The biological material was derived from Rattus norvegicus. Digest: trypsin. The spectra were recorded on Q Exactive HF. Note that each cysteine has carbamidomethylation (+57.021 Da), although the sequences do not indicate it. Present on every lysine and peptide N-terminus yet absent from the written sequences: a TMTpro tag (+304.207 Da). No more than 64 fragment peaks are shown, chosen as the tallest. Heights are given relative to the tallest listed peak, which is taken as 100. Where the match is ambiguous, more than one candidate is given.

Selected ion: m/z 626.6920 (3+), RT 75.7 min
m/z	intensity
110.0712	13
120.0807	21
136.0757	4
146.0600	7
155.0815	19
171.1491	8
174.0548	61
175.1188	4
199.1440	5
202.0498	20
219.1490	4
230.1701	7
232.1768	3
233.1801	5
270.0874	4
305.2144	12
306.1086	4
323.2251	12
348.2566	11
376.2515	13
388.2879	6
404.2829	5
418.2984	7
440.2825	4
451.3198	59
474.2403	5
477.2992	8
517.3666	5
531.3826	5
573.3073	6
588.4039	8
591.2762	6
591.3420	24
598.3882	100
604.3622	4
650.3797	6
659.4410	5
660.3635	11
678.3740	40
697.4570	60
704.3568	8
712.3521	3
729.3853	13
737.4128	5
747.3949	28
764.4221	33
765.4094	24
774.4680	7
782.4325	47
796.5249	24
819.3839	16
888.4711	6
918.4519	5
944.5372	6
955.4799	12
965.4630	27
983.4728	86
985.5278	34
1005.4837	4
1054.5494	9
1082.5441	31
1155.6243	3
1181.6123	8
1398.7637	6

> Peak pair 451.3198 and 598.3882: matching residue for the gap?
Gap 147.0684: phenylalanine (F), residue mass 147.0684.

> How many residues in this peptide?
Residue count: 11.

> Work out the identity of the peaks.
598.39 y2 | 983.47 b6 | 697.46 y3 | 451.32 y1 | 678.37 b4 | 1082.54 b7 | 747.39 b5-H2O | 965.46 b6-H2O | 765.41 b5 | 591.34 b3 | 796.52 y4 | 120.08 immonium F | 376.25 b1 | 305.21 cleaved tag | 955.48 a6 | 348.26 a1 | 660.36 b4-H2O | 1054.55 a7 | 1181.61 b8 | 171.15 int(VV-CO) | 477.30 b2 | 650.38 a4 | 737.41 a5 | 199.14 int(VV) | 306.11 int(SW[+31.9898])

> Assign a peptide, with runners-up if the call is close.
ATNSSW[+31.9898]VVVFK
Probability correct: 0.90

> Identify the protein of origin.
Clathrin coat assembly protein AP180 (Snap91, Q05140), residues 67 to 77.

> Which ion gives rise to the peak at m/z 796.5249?
You are looking at y4 at m/z 796.5249, which corresponds to the last 4 residues (VVFK), charge 1+.

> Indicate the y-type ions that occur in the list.
y1, y2, y3 and y4.